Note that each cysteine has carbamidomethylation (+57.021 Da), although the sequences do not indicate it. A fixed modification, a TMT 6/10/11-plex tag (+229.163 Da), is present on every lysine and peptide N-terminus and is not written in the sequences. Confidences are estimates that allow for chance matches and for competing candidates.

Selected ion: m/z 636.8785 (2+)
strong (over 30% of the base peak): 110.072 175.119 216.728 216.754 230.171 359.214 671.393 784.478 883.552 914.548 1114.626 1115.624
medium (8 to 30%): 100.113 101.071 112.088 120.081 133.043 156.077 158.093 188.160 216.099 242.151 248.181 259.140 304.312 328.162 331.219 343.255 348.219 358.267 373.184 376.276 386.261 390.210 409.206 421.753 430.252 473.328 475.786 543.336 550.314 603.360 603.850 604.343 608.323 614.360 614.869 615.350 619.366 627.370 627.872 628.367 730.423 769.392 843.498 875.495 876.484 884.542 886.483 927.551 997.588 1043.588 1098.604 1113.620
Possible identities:
1) EAIQLVNTR (near certain, 99%)
Formula: C52[13C]4H98N15[15N]O17; Bonds covered: 8 of 8; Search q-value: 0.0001; Protein match: Delta-1-pyrroline-5-carboxylate synthase (Aldh18a1, A0A8I6AAN3); Neutral mass: 1271.742 Da; Order not shown by the fragments: none
Peak assignments: 101.071 is imm. Q; 112.088 is imm. R-NH3; 158.093 is y1-NH3; 175.119 is y1; 230.171 is cleaved tag; 259.140 is y2-NH3; 331.219 is a1; 359.214 is b1; 373.184 is y3-NH3; 390.210 is y3; 430.252 is b2; 543.336 is b3; 627.872 is precursor-H2O^2; 628.367 is precursor-NH3^2; 671.393 is b4; 730.423 is y6; 784.478 is b5; 843.498 is y7; 883.552 is b6; 914.548 is y8; 997.588 is b7

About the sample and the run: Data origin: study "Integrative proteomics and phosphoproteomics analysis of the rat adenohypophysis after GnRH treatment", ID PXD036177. Taxon: Rattus norvegicus. Sample details: material: adenohypophysis; multiplexed conditions: negative control and GnRH (gonadorelin) treated. The peptides come from proteins digested with trypsin. The measurements used Q Exactive HF as the mass spectrometer and HCD for fragmentation.